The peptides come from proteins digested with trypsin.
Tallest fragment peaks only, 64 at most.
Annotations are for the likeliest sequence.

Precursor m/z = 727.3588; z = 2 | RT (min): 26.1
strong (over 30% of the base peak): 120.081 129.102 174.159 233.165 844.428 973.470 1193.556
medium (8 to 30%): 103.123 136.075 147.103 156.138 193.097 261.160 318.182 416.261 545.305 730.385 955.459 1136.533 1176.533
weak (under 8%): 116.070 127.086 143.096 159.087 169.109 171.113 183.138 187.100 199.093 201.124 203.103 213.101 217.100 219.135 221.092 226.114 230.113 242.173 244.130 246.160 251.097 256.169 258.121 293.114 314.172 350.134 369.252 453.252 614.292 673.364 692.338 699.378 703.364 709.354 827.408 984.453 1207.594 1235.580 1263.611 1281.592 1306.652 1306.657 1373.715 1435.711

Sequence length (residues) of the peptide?
Peptide length = 13 residues.

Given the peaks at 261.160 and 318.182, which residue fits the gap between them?
The two peaks differ by 57.022; this matches glycine (G), residue mass 57.021.

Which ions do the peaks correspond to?
F immonium at 120.08, Y immonium at 136.08, internal-LG at 171.11, internal-GY-CO at 193.10, internal-GY at 221.09, a_2 at 233.17, y_2 at 246.16, b_2 at 261.16, internal-YE at 293.11, b_3 at 318.18, internal-GYE at 350.13, y_4 at 416.26, y_5 at 545.31, y_6 at 673.36, y_7 at 730.39, y_8-NH3 at 827.41, y_8 at 844.43, y_9-H2O at 955.46, y_9 at 973.47, y_10 at 1136.53, y_11-NH3 at 1176.53, y_11 at 1193.56, y_12 at 1306.65

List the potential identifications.
FLGYENGQEGIAR
Match probability: 0.99

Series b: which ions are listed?
b2 and b3.